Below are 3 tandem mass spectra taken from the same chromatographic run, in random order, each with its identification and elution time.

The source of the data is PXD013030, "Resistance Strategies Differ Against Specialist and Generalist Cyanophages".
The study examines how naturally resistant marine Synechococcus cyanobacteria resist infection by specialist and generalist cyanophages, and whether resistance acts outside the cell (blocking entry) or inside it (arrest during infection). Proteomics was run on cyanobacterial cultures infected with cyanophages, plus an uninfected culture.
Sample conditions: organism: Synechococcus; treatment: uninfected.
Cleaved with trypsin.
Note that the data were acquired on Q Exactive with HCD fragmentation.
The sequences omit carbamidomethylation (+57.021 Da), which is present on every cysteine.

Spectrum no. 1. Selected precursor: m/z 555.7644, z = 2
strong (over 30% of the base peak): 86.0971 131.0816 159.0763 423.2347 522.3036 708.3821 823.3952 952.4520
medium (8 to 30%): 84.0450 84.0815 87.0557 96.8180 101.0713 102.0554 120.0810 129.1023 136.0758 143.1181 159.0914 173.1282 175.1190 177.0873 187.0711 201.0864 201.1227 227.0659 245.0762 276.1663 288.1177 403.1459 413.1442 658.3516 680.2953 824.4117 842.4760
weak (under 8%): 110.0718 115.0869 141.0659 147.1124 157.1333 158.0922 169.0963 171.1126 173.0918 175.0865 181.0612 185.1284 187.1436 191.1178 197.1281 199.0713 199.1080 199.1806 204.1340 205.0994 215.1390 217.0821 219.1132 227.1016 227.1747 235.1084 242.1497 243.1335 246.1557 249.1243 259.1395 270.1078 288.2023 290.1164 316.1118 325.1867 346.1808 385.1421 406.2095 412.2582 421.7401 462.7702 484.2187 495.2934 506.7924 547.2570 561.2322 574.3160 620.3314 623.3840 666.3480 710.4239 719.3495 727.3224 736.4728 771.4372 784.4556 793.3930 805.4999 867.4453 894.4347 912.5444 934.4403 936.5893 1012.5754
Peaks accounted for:
y1 +R 175.1190
y2 +T 276.1663
y3 +F 423.2347
y4 +V 522.3036
y5 +W 708.3821
y7 +ED 952.4520
b2 +SA 159.0763
b3 +E 288.1177
b4 +D 403.1459
y1-NH3 158.0922
y2-NH3 259.1395
y3-NH3 406.2095
y5-NH3^2 346.1808
y7-H2O 934.4403
b2-H2O 141.0659
b3-H2O 270.1078
a2 131.0816
int. AE-CO 173.0918
int. AE 201.0864
int. ED-CO 217.0821
int. ED-H2O 227.0659
int. ED 245.0762
int. FT 249.1243
int. AED 316.1118
immonium E-H2O 84.0450
immonium E 102.0554
immonium F 120.0810
immonium W 159.0914
Putative peptide: SAEDWVFTR (confident, 99%)
Eluted at 141.7 min

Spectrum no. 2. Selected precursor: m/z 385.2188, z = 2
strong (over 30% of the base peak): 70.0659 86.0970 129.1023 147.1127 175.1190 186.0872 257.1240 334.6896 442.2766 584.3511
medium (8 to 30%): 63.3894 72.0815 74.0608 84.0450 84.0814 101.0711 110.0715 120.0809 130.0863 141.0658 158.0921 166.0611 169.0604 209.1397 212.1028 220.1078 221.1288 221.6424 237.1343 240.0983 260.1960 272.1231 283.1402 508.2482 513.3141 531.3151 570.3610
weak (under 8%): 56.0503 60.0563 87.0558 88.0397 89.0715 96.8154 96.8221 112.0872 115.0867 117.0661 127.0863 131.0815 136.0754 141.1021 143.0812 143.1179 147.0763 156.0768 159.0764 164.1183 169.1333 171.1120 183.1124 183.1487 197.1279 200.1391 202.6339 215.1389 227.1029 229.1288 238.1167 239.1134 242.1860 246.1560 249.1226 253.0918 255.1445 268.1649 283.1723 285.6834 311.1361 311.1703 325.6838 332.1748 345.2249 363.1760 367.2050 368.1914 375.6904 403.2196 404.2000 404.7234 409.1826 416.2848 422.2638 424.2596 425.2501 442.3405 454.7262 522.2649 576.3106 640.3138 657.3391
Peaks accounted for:
y1 +R 175.1190
y2 +A 246.1560
y3 +V 345.2249
y4 +P 442.2766
y4^2 221.6424
y5 +A 513.3141
y6 +A 584.3511
b2 +AN 186.0872
b3 +A 257.1240
y4-NH3 425.2501
b2-NH3 169.0604
b3-H2O 239.1134
b3-NH3 240.0983
b4-NH3 311.1361
a2 158.0921
a3 229.1288
int. APV 268.1649
immonium P 70.0659
immonium V 72.0815
immonium N 87.0558
immonium R-NH3 112.0872
Putative peptide: ANAAPVAR (confident, 99%)
Eluted at 43.5 min

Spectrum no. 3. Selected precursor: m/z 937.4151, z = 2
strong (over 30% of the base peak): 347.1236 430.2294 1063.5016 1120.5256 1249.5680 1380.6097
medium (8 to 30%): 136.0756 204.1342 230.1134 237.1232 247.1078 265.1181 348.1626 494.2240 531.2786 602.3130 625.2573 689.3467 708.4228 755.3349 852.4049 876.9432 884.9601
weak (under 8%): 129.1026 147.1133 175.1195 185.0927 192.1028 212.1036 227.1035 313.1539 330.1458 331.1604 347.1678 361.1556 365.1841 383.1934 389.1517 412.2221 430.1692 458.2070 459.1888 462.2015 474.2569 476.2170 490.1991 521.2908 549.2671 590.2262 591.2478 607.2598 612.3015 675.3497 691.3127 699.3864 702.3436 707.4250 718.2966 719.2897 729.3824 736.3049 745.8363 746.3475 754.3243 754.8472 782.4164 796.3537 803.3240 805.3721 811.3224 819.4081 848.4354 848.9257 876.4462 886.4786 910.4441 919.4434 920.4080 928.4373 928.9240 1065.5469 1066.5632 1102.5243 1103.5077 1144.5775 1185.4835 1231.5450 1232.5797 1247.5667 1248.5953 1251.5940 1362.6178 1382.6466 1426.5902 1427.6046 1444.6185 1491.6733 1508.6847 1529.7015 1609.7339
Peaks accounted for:
y1 +K 147.1133
y2 +G 204.1342
y4 +PE 430.2294
y5 +T 531.2786
y6 +A 602.3130
y7 +S 689.3467
y8 +Y 852.4049
y10 +PN 1063.5016
y11 +G 1120.5256
y12 +E 1249.5680
y13 +M 1380.6097
y14 +Q 1508.6847
y14^2 754.8472
y15 +T 1609.7339
y15^2 805.3721
b2 +YT 265.1181
b4 +TQ 494.2240
b5 +M 625.2573
b7 +EG 811.3224
b10 +PNY 1185.4835
b13 +SAT 1444.6185
y1-H2O 129.1026
y4-H2O 412.2221
y11-H2O 1102.5243
y11-NH3 1103.5077
y12-H2O 1231.5450
y13-H2O 1362.6178
y14-H2O^2 745.8363
y15-H2O^2 796.3537
b2-H2O 247.1078
b4-H2O 476.2170
b5-H2O 607.2598
b6-H2O 736.3049
b13-H2O 1426.5902
b13-NH3 1427.6046
a2 237.1232
int. PN 212.1036
int. PE 227.1035
int. TQ 230.1134
int. TTQ 331.1604
int. TQM 361.1556
int. QME 389.1517
int. TTQM 462.2015
int. TQME 490.1991
immonium Y 136.0756
Putative peptide: YTTQMEGPNYSATPEGK (confident, 99%)
Eluted at 92.9 min